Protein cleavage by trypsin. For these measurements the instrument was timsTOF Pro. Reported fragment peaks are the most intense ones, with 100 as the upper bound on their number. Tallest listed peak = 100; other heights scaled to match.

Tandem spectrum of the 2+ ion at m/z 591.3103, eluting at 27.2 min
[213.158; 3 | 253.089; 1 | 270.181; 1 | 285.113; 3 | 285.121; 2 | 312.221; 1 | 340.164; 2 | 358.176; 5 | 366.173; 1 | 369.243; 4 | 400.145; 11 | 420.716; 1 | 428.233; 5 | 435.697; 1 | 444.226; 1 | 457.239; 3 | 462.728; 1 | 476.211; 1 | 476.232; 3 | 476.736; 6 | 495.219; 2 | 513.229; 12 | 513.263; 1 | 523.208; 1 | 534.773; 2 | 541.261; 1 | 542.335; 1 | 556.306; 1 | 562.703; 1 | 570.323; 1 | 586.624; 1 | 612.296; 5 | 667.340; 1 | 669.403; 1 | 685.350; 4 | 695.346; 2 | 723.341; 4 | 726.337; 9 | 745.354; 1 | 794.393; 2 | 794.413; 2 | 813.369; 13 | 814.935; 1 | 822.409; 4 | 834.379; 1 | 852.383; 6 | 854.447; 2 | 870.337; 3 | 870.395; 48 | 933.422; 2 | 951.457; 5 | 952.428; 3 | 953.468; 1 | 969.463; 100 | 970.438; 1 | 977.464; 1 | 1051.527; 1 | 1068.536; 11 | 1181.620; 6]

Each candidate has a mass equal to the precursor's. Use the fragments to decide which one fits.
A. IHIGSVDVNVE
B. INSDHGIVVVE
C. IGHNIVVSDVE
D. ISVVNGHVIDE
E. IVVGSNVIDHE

E; IVVGSNVIDHE. How many b and y ions does each candidate match? 2 for A, 2 for B, 2 for C, 4 for D and 15 for E.

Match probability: 0.99
Interpreted peaks:
213.158  b2
285.121  y2
366.173  int IDH
369.243  b4
400.145  y3
435.697  y8++
476.232  y9-H2O++
495.219  y4-H2O
513.229  y4
534.773  y10++
570.323  b6
612.296  y5
669.403  b7
726.337  y6
813.369  y7
852.383  y8-H2O
870.395  y8
951.457  y9-H2O
952.428  y9-NH3
969.463  y9
1068.536  y10
1181.620  parent